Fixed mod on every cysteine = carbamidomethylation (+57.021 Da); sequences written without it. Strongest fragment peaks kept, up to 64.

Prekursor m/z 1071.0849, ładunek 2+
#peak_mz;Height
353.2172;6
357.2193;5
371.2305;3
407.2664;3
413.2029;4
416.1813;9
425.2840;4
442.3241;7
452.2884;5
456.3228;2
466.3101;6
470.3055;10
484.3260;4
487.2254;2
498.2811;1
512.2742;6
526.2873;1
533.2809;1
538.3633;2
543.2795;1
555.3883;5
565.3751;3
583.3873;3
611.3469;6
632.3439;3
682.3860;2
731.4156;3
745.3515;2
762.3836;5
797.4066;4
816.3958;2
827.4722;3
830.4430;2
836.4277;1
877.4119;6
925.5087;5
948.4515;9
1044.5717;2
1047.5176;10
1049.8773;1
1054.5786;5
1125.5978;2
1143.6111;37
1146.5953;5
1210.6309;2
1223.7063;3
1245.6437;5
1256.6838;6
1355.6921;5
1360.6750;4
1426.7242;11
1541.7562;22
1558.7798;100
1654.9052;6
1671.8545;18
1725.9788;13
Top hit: GVSLLLPTDVVVADKFAPDAN
ID confidence: near certain, 99%
PTMs: none | Molecular formula: C97H157N23O31 | Error: +6.4 ppm | Explained intensity: 64% | Backbone bonds with an ion: 12 of 20 | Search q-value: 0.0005 | From protein: Phosphoglycerate kinase 1, chloroplastic (PGK1, Q9LD57) | Position in protein: 337-357 | Taxon: Arabidopsis thaliana | Measured neutral mass: 2140.155 Da | Stretches of unproven order: G1-L4, P7-T8, K15-F16, P18-N21
Peak identities: 1558.7798 y15, 1541.7562 y15-NH3, 1671.8545 y16, 1725.9788 b17, 1047.5176 y10, 470.3055 b5, 948.4515 y9, 416.1813 y4, 512.2742 int. PTDVV, 611.3469 int. PTDVVV, 877.4119 y8, 1146.5953 y11, 762.3836 y7, 452.2884 b5-H2O, 357.2193 b4, 1245.6437 y12, 555.3883 a6, 1360.6750 y13, 413.2029 int. PTDV, 583.3873 b6, 565.3751 b6-H2O, 745.3515 y7-NH3, 487.2254 y5, 836.4277 y16++

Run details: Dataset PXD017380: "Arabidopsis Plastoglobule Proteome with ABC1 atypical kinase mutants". Source species: Arabidopsis thaliana. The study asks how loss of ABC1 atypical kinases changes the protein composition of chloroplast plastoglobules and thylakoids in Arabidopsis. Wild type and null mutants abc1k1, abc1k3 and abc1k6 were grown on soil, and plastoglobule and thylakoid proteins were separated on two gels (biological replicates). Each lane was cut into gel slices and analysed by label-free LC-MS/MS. The digest was prepared with trypsin. The instrument used was Q Exactive.